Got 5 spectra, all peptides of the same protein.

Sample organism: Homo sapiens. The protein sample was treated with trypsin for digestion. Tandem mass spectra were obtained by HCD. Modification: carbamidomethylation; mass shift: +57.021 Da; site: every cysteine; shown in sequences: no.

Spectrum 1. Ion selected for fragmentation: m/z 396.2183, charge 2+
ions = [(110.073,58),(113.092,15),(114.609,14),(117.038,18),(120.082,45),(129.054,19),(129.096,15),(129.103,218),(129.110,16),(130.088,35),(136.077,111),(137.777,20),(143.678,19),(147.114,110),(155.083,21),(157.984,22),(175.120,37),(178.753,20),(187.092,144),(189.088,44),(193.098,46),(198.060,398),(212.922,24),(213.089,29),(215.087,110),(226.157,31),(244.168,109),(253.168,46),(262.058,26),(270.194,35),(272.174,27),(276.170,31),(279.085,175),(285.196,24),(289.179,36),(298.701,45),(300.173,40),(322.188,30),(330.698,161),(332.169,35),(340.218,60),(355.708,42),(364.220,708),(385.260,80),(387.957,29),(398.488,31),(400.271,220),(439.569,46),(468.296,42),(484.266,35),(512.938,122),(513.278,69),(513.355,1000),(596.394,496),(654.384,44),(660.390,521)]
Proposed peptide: MM(ox)IRPK
P(correct): 99%
Close rivals: -
Labelled peaks:
y(4) 513.36
precursor-CH4SO²⁺ 364.22
y(5) 660.39
y(5)-CH4SO 596.39
y(3) 400.27
y(1)-H2O 129.10
b(2) 279.09
y(5)²⁺ 330.70
b(2)-CH4SO 215.09
y(1) 147.11
y(2) 244.17
y(5)-CH4SO²⁺ 298.70
y(1)-NH3 130.09
y(2)-H2O 226.16
y(5)-NH3²⁺ 322.19

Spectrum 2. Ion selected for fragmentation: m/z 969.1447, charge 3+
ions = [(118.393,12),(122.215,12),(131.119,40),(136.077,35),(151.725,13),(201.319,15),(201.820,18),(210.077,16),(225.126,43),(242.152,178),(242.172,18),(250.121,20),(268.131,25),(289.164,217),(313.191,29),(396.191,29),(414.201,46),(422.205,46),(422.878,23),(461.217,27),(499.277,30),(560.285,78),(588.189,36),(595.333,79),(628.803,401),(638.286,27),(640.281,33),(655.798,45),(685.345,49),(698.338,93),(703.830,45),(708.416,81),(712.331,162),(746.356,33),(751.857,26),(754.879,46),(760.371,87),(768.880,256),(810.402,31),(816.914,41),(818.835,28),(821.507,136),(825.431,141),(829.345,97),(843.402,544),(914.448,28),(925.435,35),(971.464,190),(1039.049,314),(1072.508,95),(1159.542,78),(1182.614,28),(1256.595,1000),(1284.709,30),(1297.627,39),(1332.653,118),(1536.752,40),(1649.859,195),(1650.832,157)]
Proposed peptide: LQADDNGDPGRNGLLLPSTGAPGEVGDNR
P(correct): 99%
Close rivals: -
Labelled peaks:
y(13) 1256.60
y(8) 843.40
y(13)²⁺ 628.80
y(21)²⁺ 1039.05
b(15)²⁺ 768.88
y(2) 289.16
b(16) 1649.86
y(10) 971.46
b(2) 242.15
b(14)²⁺ 712.33
b(16)²⁺ 825.43
y(27)²⁺ 1332.65
b(8) 829.35
y(11) 1072.51
b(15)-NH3²⁺ 760.37
PGRNGL internal 595.33
y(12) 1159.54
y(5) 560.29
y(14)²⁺ 685.35
PSTGA internal 414.20
y(8)²⁺ 422.21
b(13)²⁺ 655.80
b(14)-NH3²⁺ 703.83
b(2)-NH3 225.13
b(16)-NH3²⁺ 816.91
b(15) 1536.75
y(7) 746.36
b(3) 313.19
y(9) 914.45
y(4) 461.22

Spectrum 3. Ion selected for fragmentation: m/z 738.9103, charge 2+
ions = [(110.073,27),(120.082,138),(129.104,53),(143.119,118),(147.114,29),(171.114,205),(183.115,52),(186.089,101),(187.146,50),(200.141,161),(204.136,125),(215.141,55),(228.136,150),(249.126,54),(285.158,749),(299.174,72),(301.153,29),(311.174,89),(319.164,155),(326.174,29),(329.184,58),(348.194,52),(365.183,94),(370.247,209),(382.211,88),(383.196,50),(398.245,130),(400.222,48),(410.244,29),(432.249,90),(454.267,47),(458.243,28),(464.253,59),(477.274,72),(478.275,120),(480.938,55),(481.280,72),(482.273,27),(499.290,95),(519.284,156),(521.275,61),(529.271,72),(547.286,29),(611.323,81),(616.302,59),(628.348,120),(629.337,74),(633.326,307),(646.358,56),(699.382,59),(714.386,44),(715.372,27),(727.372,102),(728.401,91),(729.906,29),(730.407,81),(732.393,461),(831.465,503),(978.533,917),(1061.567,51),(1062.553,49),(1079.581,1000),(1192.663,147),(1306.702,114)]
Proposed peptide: VANLTFVVNSLDGK
P(correct): 99%
Close rivals: -
Labelled peaks:
y(10) 1079.58
y(9) 978.53
b(3) 285.16
y(8) 831.47
y(7) 732.39
y(6) 633.33
a(4) 370.25
b(2) 171.11
NL-CO internal 200.14
y(5) 519.28
y(3) 319.16
NL internal 228.14
y(11) 1192.66
Imm-F 120.08
b(4) 398.25
y(2) 204.14
b(6)-H2O 628.35
a(2) 143.12
y(12) 1306.70
AN internal 186.09
b(5) 499.29
b(7)-NH3 728.40
y(4) 432.25
NLT-H2O internal 311.17
b(6)-NH3 629.34
ANL internal 299.17
b(5)-H2O 481.28
y(6)-NH3 616.30
NLT internal 329.18
b(6) 646.36
LT internal 215.14
TF internal 249.13
y(1)-H2O 129.10
TFV internal 348.19
y(10)-H2O 1061.57
LT-CO internal 187.15
y(10)-NH3 1062.55
ANLT internal 400.22
y(7)-H2O 714.39
precursor-H2O²⁺ 729.91
y(3)-H2O 301.15
y(1) 147.11
y(7)-NH3 715.37

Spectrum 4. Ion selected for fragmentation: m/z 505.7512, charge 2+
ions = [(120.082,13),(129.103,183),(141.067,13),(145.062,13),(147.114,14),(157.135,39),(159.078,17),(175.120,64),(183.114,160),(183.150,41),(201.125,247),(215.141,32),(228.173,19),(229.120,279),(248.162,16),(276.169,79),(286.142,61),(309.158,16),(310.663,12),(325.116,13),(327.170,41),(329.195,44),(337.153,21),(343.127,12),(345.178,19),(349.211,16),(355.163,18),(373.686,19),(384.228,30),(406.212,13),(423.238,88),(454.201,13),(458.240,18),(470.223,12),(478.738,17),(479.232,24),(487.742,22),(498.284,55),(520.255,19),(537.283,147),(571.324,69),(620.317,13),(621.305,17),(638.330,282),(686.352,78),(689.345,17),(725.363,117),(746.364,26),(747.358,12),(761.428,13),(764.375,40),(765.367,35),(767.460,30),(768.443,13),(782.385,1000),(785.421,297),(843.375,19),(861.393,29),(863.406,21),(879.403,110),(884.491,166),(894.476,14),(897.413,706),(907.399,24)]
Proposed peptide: LDGSTNFTR
P(correct): 99%
Close rivals: -
Labelled peaks:
y(7) 782.39
y(8) 897.41
y(5) 638.33
b(2) 229.12
a(2) 201.13
y(4) 537.28
y(6) 725.36
y(8)-H2O 879.40
y(3) 423.24
y(2) 276.17
y(1) 175.12
b(3) 286.14
y(7)-H2O 764.38
y(4)-NH3 520.26
b(4)-H2O 355.16
y(5)-NH3 621.31
GS internal 145.06
y(5)-H2O 620.32
Imm-F 120.08
y(3)-NH3 406.21
y(5)-H2O²⁺ 310.66

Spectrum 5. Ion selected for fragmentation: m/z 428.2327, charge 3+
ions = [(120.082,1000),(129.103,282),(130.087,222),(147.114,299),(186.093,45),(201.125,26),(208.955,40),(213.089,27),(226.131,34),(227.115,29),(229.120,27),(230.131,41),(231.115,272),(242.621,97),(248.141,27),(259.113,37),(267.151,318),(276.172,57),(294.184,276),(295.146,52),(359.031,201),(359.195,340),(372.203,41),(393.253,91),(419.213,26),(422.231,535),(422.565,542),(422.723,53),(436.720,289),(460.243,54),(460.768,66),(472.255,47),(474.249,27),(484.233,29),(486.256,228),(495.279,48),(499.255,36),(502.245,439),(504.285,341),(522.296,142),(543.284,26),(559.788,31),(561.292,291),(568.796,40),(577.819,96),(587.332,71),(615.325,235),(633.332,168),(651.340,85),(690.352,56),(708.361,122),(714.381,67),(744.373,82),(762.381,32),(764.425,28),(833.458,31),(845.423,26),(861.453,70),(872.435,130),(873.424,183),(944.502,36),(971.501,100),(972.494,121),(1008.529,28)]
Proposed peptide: QFSRIEEVFK
P(correct): 99%
Close rivals: -
Labelled peaks:
Imm-F 120.08
precursor-H2O³⁺ M+1 422.57
precursor-H2O³⁺ 422.23
b(4)-NH3 502.25
y(8)²⁺ 504.29
y(1) 147.11
b(7)-H2O²⁺ 436.72
y(1)-H2O 129.10
y(2) 294.18
b(5)-NH3 615.33
b(8)-H2O²⁺ 486.26
y(1)-NH3 130.09
b(7)-NH3 873.42
y(5)-H2O 633.33
y(4) 522.30
b(7)-H2O 872.44
b(8)-NH3 972.49
b(8)-H2O 971.50
y(9)²⁺ 577.82
y(3) 393.25
y(5) 651.34
b(6)-NH3 744.37
y(7)²⁺ 460.77
y(2)-H2O 276.17
y(8)-H2O²⁺ 495.28
b(9)²⁺ 568.80
b(2)-NH3 259.11
b(9)-H2O²⁺ 559.79
y(6) 764.43
a(2) 248.14
EV internal 229.12
EV-CO internal 201.13
Probably mixed in: FFTTPDK, charge 2, m/z 428.22; its peaks: b(2) 295.15, y(3) 359.20, y(4) 460.24, y(5) 561.29, y(6) 708.36

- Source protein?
  Fibroleukin (FGL2, Q14314).

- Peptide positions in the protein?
  QFSRIEEVFK (71-80), LQADDNGDPGRNGLLLPSTGAPGEVGDNR (101-129), VANLTFVVNSLDGK (177-190), LDGSTNFTR (258-266), MMIRPK (430-435).

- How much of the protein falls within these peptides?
  15% coverage, from 68 of 439 residues.